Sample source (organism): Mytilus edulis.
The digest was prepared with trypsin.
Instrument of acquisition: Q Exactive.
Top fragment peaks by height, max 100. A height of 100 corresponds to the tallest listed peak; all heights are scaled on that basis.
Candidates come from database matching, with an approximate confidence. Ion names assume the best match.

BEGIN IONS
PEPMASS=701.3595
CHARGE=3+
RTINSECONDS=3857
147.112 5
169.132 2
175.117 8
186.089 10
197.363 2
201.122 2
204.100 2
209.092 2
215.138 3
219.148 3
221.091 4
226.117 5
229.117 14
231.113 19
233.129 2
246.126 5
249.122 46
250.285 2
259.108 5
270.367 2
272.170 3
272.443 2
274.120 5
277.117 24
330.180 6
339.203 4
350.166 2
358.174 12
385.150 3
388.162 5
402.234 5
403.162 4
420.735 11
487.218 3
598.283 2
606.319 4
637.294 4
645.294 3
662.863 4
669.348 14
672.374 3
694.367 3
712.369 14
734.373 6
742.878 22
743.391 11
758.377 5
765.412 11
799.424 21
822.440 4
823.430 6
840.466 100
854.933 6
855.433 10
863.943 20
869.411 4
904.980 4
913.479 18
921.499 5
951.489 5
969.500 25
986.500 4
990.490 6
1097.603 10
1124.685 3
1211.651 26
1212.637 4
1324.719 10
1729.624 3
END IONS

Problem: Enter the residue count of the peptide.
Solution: Peptide length = 18 residues.

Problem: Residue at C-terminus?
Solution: K = lysine.

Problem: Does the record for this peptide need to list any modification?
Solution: Yes. Modification(s): carbamidomethylation on C6.

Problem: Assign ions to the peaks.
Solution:
147.112  y1+
402.234  y4+
672.374  y6+
840.466  y8+
420.735  y8++
969.500  y9+
1097.603  y10+
1211.651  y11+
606.319  y11++
1324.719  y12+
662.863  y12++
742.878  y13++
799.424  y14++
863.943  y15++
913.479  y16++
277.117  b2+
201.122  y2-NH3+
822.440  y8-H2O+
823.430  y8-NH3+
951.489  y9-H2O+
734.373  y13-NH3++
854.933  y15-H2O++
855.433  y15-NH3++
904.980  y16-NH3++
259.108  b2-H2O+
358.174  b3-H2O+
487.218  b4-H2O+
249.122  a2+
229.117  VE internal
246.126  LC(+57.02)-CO internal
274.120  LC(+57.02) internal
385.150  ELC(+57.02)-H2O internal
388.162  C(+57.02)LN internal
403.162  ELC(+57.02) internal

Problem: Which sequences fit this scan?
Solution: EFVELC(+57.02)LNKEPANRPSAK, confident, 99%

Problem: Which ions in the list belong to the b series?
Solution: b2.

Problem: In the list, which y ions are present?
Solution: y1, y4, y6, y8, y9, y10, y11, y12, y13, y14, y15 and y16.

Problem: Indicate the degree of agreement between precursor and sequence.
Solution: The theoretical m/z is 701.3615, which gives an error of -2.8 ppm.

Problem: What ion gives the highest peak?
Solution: The peak at m/z 840.466 comes from y8+, that is, the last 8 residues (PANRPSAK), charge 1+.